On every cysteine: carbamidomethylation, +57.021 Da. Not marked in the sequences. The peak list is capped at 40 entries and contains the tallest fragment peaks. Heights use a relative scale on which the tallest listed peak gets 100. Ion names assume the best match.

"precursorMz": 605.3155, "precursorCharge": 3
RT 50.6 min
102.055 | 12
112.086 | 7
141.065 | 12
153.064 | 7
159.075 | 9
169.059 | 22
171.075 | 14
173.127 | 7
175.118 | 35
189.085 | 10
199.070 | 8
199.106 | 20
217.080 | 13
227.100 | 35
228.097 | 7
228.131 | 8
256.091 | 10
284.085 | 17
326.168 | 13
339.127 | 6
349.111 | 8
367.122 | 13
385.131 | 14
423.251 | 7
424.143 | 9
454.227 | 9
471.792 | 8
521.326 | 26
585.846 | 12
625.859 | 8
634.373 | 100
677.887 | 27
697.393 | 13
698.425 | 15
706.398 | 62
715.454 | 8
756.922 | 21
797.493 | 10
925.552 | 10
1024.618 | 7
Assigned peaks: 634.373 y11^2, 706.398 y13^2, 227.100 int(PE), 175.118 y1, 677.887 y12^2, 521.326 y9^2, 169.059 b2-H2O, 756.922 y14^2, 199.106 int(PE-CO), 284.085 b3-H2O, 698.425 y6-NH3, 385.131 b4-H2O, 697.393 y13-H2O^2, 326.168 int(PEV), 217.080 int(DT), 585.846 y10^2, 102.055 a1, 925.552 y8-NH3, 189.085 int(DT-CO), 797.493 y7-NH3, 454.227 int(PEVQ), 159.075 a2, 199.070 int(DT-H2O), 228.131 int(VQ), 715.454 y6, 471.792 y8^2, 625.859 y11-NH3^2, 1024.618 y9-NH3, 112.086 Imm-R-NH3
Ranking:
  EGDTGSPEVQVALLSRR: 0.99
Elemental formula: C75H128N24O28
Mass error: -4.6 ppm
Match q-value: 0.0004
Source protein: Small ribosomal subunit protein uS15 (rpsO, O86655)
Residues: 19-35
Measured neutral mass: 1812.925 Da

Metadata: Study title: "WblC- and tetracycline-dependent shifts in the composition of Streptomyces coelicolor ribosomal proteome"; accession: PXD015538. Sample source (organism): Streptomyces coelicolor A3(2). Proteolytic enzyme: trypsin. Instrument and fragmentation method: Q Exactive, HCD.